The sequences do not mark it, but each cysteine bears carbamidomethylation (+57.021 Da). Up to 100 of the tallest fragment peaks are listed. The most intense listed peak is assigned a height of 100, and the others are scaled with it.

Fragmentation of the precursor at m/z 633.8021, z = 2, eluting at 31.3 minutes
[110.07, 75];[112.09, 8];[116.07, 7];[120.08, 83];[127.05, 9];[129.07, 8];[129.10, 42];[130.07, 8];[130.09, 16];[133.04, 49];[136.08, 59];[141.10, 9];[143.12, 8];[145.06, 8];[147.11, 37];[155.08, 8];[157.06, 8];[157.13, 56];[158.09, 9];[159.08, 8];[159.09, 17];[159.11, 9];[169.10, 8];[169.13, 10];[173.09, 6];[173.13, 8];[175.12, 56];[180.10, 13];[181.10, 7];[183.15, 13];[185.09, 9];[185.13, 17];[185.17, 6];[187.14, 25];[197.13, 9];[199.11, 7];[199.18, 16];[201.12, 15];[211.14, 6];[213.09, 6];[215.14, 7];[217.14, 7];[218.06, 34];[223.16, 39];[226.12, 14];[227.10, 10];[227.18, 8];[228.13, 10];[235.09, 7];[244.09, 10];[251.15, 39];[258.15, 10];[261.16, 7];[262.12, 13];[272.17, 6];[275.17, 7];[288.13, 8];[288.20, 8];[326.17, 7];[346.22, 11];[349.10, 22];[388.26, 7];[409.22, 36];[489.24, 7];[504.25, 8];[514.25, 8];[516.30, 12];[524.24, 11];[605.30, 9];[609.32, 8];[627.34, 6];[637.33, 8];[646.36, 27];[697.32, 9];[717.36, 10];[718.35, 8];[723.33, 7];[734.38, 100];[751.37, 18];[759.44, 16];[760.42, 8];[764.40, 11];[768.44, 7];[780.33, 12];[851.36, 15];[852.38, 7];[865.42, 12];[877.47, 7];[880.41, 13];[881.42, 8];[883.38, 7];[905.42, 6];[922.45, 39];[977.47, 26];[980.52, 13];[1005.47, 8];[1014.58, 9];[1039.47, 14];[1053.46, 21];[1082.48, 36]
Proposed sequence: AICGMPLDSFR
ID confidence: 0.99
Molecular formula: C54H87N15O16S2
Precursor error: -0.0 ppm
Cleavages seen: 8 of 10
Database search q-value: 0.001
From protein: Sodium-dependent phosphate transporter 1 (SLC20A1, Q8WUM9)
Location: 424-434
Protein's organism: Homo sapiens
Neutral mass: 1265.590 Da
Cleavage: one end was not made by the enzyme
Fragment ions: 734.38 y6, 120.08 Imm-F, 175.12 y1, 157.13 a2, 133.04 Imm-C(cam), 922.45 y8, 1082.48 y9, 409.22 y3, 349.10 internal-CGM, 185.13 b2, 865.42 y7, 524.24 y4, 717.36 y6-NH3, 158.09 y1-NH3, 637.33 y5, 112.09 Imm-R-NH3, 905.42 y8-NH3

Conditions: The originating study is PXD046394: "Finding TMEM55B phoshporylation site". The sample was obtained from Homo sapiens. Recorded for this sample: strain: U2OS; material: cells; genotype: TMEM55B wild type-GFP expression (adenovirus); treatment: sodium arsenite; dose: 300 µM; time: 2 h; extract: GFP pull-down, gel band, chymotrypsin digest. Peptides were fragmented with HCD and the spectra were recorded on Orbitrap Fusion Lumos.